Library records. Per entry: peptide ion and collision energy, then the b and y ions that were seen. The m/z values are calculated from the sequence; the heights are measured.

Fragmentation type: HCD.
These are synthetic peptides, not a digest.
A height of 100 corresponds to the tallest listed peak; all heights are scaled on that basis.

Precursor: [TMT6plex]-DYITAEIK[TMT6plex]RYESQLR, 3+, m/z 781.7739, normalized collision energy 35
[175.119,100%] [y1]
[288.203,12%] [y2]
[345.197,84%] [b1]
[503.294,34%] [y4]
[508.260,19%] [b2]
[621.345,19%] [b3]
[632.336,6%] [y5]
[696.911,9%] [b8++]
[711.425,38%] [y9++]
[722.392,9%] [b4]
[774.961,9%] [b9++]
[795.400,16%] [y6]
[861.989,16%] [y12++]
[918.531,9%] [y13++]
[921.014,19%] [b11++]
[922.472,22%] [b6]
[1000.062,44%] [y14++]
[1028.559,12%] [b13++]
[1085.101,53%] [b14++]

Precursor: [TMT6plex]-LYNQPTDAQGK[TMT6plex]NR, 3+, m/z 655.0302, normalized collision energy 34
[175.119,7%] [y1]
[289.162,2%] [y2]
[343.254,16%] [b1]
[352.224,3%] [y4++]
[416.254,2%] [y5++]
[451.772,100%] [y6++]
[506.318,9%] [b2]
[509.286,2%] [y7++]
[608.336,16%] [y9++]
[620.361,11%] [b3]
[672.365,3%] [y10++]
[703.441,2%] [y4]
[729.387,8%] [y11++]
[748.419,19%] [b4]
[810.918,14%] [y12++]
[831.500,1%] [y5]
[837.964,2%] [b11++]
[894.986,9%] [b12++]
[902.537,4%] [y6]
[1017.564,2%] [y7]
[1061.547,15%] [b7]
[1118.612,1%] [y8]
[1215.664,5%] [y9]

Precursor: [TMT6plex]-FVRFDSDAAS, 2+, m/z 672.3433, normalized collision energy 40
[106.050,6%] [y1]
[177.087,6%] [y2]
[377.239,12%] [b1]
[447.755,49%] [b5++]
[476.307,13%] [b2]
[491.271,4%] [b6++]
[548.785,100%] [b7++]
[584.303,14%] [b8++]
[619.822,6%] [b9++]
[632.408,1%] [b3]
[894.503,2%] [b5]
[967.448,2%] [y9]
[1096.562,9%] [b7]
[1167.600,2%] [b8]

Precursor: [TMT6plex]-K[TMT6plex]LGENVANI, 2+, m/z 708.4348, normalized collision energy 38
[132.102,1%] [y1]
[246.145,7%] [y2]
[317.182,1%] [y3]
[443.792,21%] [b4++]
[500.813,100%] [b5++]
[550.347,67%] [b6++]
[585.866,53%] [b7++]
[587.428,8%] [b1]
[642.887,31%] [b8++]
[757.534,2%] [b3]
[886.576,4%] [b4]
[1000.619,12%] [b5]
[1099.688,5%] [b6]
[1170.725,4%] [b7]

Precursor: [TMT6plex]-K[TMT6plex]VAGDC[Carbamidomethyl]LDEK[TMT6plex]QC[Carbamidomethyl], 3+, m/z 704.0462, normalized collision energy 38
[179.048,11%] [y1]
[294.218,20%] [b1++]
[307.107,5%] [y2]
[343.752,16%] [b2++]
[379.270,21%] [b3++]
[407.781,8%] [b4++]
[465.295,100%] [b5++]
[545.310,37%] [b6++]
[587.428,15%] [b1]
[601.852,8%] [b7++]
[659.365,58%] [b8++]
[664.365,24%] [y3]
[686.497,6%] [b2]
[723.887,16%] [b9++]
[757.534,5%] [b3]
[793.408,26%] [y4]
[814.555,2%] [b4]
[902.516,4%] [b10++]
[908.435,20%] [y5]
[929.582,12%] [b5]
[966.545,2%] [b11++]
[1021.519,7%] [y6]
[1089.613,3%] [b6]
[1181.549,13%] [y7]
[1202.697,2%] [b7]
[1296.576,1%] [y8]
[1317.724,7%] [b8]
[1353.598,4%] [y9]
[1424.635,3%] [y10]
[1446.766,2%] [b9]
[1523.703,1%] [y11]

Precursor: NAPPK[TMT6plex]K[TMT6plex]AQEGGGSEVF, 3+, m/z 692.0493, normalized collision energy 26
[166.086,52%] [y1]
[186.087,20%] [b2]
[265.155,30%] [y2]
[283.140,6%] [b3]
[547.858,6%] [b6++]
[583.377,6%] [b7++]
[647.406,10%] [b8++]
[711.927,16%] [b9++]
[740.438,6%] [b10++]
[768.949,4%] [b11++]
[797.459,4%] [b12++]
[840.975,8%] [b13++]
[896.504,8%] [y13++]
[905.497,100%] [b14++]
[945.030,32%] [y14++]
[955.031,36%] [b15++]

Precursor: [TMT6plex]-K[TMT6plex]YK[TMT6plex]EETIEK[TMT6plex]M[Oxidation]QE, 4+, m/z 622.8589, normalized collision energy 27
[148.060,14%] [y1]
[276.119,11%] [y2]
[294.218,6%] [b1++]
[369.921,6%] [b3+++]
[412.935,20%] [b4+++]
[423.154,14%] [y3]
[455.950,43%] [b5+++]
[489.632,30%] [b6+++]
[511.773,4%] [y6++]
[527.327,64%] [b7+++]
[570.341,100%] [b8+++]
[689.427,50%] [b9+++]
[733.945,10%] [b6++]
[738.439,32%] [b10+++]
[780.412,13%] [y4]
[781.125,9%] [b11+++]
[790.487,8%] [b7++]
[855.008,7%] [b8++]
[909.455,11%] [y5]
[1123.587,4%] [y7]

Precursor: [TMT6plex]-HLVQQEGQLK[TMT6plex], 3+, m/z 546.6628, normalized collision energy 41
[184.118,2%] [b1++]
[240.660,8%] [b2++]
[290.194,7%] [b3++]
[354.224,19%] [b4++]
[367.229,94%] [b1]
[376.276,79%] [y1]
[418.253,6%] [b5++]
[480.313,100%] [b2]
[482.774,2%] [b6++]
[489.360,55%] [y2]
[579.382,72%] [b3]
[617.418,10%] [y3]
[674.440,38%] [y4]
[707.440,29%] [b4]
[803.482,13%] [y5]
[835.499,5%] [b5]
[931.541,3%] [y6]
[964.541,2%] [b6]
[1021.563,1%] [b7]

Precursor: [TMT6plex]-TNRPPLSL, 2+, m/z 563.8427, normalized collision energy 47
[132.102,26%] [y1]
[219.134,29%] [y2]
[331.218,89%] [b1]
[332.218,11%] [y3]
[349.711,8%] [b4++]
[398.237,8%] [b5++]
[429.271,32%] [y4]
[445.261,53%] [b2]
[454.779,8%] [b6++]
[498.295,11%] [b7++]
[526.324,100%] [y5]
[601.362,5%] [b3]
[682.425,5%] [y6]
[795.467,3%] [b5]
[796.468,8%] [y7]